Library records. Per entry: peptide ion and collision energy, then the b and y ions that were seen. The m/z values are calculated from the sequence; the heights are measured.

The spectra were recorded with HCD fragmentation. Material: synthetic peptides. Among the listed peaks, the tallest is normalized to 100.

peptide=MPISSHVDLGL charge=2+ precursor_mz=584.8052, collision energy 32
132.102 36 y1
189.123 50 y2
229.101 19 b2
302.207 12 y3
327.157 7 b6 2+
342.185 38 b3
376.692 3 b7 2+
417.234 3 y4
429.217 4 b4
434.205 100 b8 2+
490.747 15 b9 2+
516.303 3 y5
519.285 83 y10 2+
653.308 18 b6
740.394 9 y7
752.376 29 b7
827.426 54 y8
867.403 48 b8
940.510 44 y9
980.487 13 b9
1037.563 71 y10

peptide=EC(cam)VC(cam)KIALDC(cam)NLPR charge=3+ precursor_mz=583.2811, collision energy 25
175.119 6 y1
250.153 1 y4 2+
272.172 55 y2
290.081 26 b2
330.168 20 y5 2+
339.141 1 b5 2+
385.256 21 y3
387.682 18 y6 2+
389.149 5 b3
395.683 2 b6 2+
431.202 5 b7 2+
444.224 22 y7 2+
479.742 6 y8 2+
487.744 1 b8 2+
499.299 44 y4
536.284 1 y9 2+
545.257 3 b9 2+
549.180 3 b4
600.332 32 y10 2+
659.329 62 y5
677.275 3 b5
680.347 92 y11 2+
682.294 2 b11 2+
729.881 79 y12 2+
738.836 1 b12 2+
774.356 100 y6
790.359 5 b6
809.897 8 y13 2+
861.396 11 b7
887.440 39 y7
958.477 28 y8
974.480 2 b8
1071.562 5 y9
1089.507 2 b9
1199.656 1 y10

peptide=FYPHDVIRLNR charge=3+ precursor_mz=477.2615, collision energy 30
175.119 2 y1
311.139 2 b2
385.753 6 y6 2+
443.267 9 y7 2+
511.796 21 y8 2+
560.323 100 y9 2+
641.854 4 y10 2+

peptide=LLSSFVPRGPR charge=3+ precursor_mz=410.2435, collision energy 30
175.119 3 y1
227.175 4 b2
291.677 3 y5 2+
329.193 2 y3
341.211 2 y6 2+
414.746 5 y7 2+
458.262 9 y8 2+
501.778 100 y9 2+
558.320 29 y10 2+
582.347 5 y5

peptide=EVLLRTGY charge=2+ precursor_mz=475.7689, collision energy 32
182.081 29 y1
229.118 14 b2
239.103 7 y2
340.150 4 y3
342.202 1 b3
361.713 4 y6 2+
496.251 56 y4
609.336 88 y5
722.420 100 y6
821.488 3 y7

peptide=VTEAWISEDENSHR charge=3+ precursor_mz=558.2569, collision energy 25
175.119 4 y1
201.123 32 b2
330.166 4 b3
379.165 1 y6 2+
399.210 2 y3
401.203 6 b4
443.686 2 y7 2+
487.202 16 y8 2+
513.253 4 y4
543.744 25 y9 2+
587.282 4 b5
636.784 38 y10 2+
642.295 5 y5
672.302 49 y11 2+
736.824 100 y12 2+
757.322 8 y6
787.348 73 y13 2+
886.365 7 y7
973.397 38 y8
1086.481 12 y9
1272.560 1 y10

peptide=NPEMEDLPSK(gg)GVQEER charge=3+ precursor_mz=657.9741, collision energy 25
175.119 12 y1
212.103 15 b2
304.162 7 y2
341.146 12 b3
433.204 9 y3
480.249 10 y7 2+
523.765 5 y8 2+
561.263 32 y4
572.291 100 y9 2+
628.285 7 b10 2+
628.833 31 y10 2+
660.331 19 y5
686.347 20 y11 2+
716.256 22 b6
717.353 68 y6
750.868 22 y12 2+
816.388 29 y13 2+
829.340 22 b7
880.910 18 y14 2+
929.436 15 y15 2+
1143.575 21 y9

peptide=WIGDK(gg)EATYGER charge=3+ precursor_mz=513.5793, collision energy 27
175.119 12 y1
262.627 9 y4 2+
300.171 25 b2
304.162 5 y2
313.151 8 y5 2+
348.669 2 y6 2+
357.192 2 b3
357.682 1 b5 2+
361.183 68 y3
413.190 1 y7 2+
422.203 2 b6 2+
457.722 3 b7 2+
472.219 6 b4
508.246 11 b8 2+
524.246 100 y4
534.259 30 y8 2+
591.773 17 y9 2+
620.284 84 y10 2+
625.294 92 y5
676.826 42 y11 2+
696.331 72 y6
714.357 2 b5
825.374 36 y7
843.400 6 b6
914.437 5 b7
1015.484 2 b8
1067.512 1 y8
1239.560 1 y10

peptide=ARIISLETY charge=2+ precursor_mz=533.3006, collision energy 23
182.081 44 y1
283.129 66 y2
392.240 5 b7 2+
412.171 4 y3
442.764 12 b8 2+
454.314 14 b4
525.255 1 y4
541.346 6 b5
612.288 3 y5
654.430 21 b6
783.472 100 b7
884.520 44 b8

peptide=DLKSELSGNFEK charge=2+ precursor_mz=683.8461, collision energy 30
147.113 66 y1
229.118 10 b2
276.155 21 y2
357.213 35 b3
423.224 23 y3
444.245 9 b4
537.267 17 y4
546.272 7 b10 2+
573.288 23 b5
594.288 39 y5
610.793 6 b11 2+
626.333 5 y11 2+
681.320 79 y6
686.372 28 b6
773.404 12 b7
794.404 65 y7
830.425 11 b8
923.447 45 y8
944.468 35 b9
1010.479 100 y9
1091.537 22 b10
1220.579 25 b11

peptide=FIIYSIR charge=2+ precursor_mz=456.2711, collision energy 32
175.119 11 y1
261.160 18 b2
288.203 2 y2
375.235 11 y3
538.298 42 y4
651.382 100 y5
764.466 9 y6

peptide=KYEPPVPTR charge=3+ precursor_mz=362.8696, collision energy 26
175.119 13 y1
187.113 10 y3 2+
276.167 6 y2
292.166 2 b2
373.219 100 y3
421.208 22 b3
472.288 2 y4
518.261 73 b4
569.341 2 y5
615.314 4 b5
714.382 2 b6